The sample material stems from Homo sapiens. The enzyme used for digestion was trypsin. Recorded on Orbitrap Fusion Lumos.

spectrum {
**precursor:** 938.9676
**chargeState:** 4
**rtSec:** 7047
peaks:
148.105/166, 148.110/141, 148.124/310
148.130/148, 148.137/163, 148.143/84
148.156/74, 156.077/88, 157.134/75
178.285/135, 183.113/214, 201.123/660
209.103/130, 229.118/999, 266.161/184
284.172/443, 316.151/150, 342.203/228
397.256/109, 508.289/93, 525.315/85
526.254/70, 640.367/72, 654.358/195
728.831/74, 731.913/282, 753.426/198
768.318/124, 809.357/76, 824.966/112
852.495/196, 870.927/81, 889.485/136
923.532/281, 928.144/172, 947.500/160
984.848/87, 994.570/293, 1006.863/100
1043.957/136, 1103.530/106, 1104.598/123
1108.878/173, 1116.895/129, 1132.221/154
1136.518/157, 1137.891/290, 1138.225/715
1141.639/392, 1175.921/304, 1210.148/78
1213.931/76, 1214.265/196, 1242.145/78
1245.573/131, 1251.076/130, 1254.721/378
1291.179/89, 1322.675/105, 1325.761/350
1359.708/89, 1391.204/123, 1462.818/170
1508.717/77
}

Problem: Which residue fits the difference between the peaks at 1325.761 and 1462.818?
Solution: The gap is 137.057, which matches histidine (H), residue mass 137.059.

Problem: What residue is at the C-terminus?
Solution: Lysine, K.

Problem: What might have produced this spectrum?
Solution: LDLSDEEAVHYM[Oxidation]QSLIDESVHALFAAVVEQIHK (prob. 99%)

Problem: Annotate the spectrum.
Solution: 201.123 a2; 209.103 int(HA); 229.118 b2; 266.161 y2-H2O; 284.172 y2; 316.151 int(DLS); 342.203 b3; 397.256 y3; 508.289 y4-NH3; 525.315 y4; 526.254 b5-H2O; 654.358 y5; 731.913 y13^2+; 753.426 y6; 824.966 y15^2+; 852.495 y7; 889.485 y16^2+; 923.532 y8; 994.570 y9; 1108.878 y29^3+; 1137.891 y30^3+; 1138.225 y30^3+ iso1; 1141.639 y10; 1213.931 y32^3+; 1214.265 y32^3+ iso1; 1254.721 y11; 1322.675 y23^2+; 1325.761 y12; 1391.204 y24^2+; 1462.818 y13